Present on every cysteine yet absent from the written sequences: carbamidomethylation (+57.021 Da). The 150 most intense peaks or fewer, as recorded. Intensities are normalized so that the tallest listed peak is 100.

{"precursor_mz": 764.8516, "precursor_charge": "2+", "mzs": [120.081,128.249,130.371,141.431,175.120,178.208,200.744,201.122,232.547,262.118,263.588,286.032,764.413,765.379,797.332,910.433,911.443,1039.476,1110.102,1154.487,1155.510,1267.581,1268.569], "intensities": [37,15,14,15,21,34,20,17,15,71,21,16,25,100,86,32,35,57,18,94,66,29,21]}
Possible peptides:
1. FNLDEIEENSYR, probability 99%
PTMs: none
Elemental formula: C66H97N17O25
Theoretical neutral mass: 1527.6842 Da
Backbone bonds with an ion: 6 of 11
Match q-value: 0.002
Protein: Kinetochore protein SPC25 (LOC113491983, A0A7E5V9R8)
Position in protein: 12-23
Taxon: Trichoplusia ni
Neutral mass: 1527.689 Da
Fragment ions:
Imm-F	120.081
y1	175.120
b2	262.118
y6	797.332
y7	910.433
y7 13C	911.443
y8	1039.476
y9	1154.487
y10	1267.581

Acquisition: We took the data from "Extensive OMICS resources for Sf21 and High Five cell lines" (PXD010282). Organisms in this study: Spodoptera frugiperda and Trichoplusia ni. Digestion of the proteins employed trypsin. Multiply charged fragments may be listed at their singly charged m/z, since the data were charge-deconvoluted.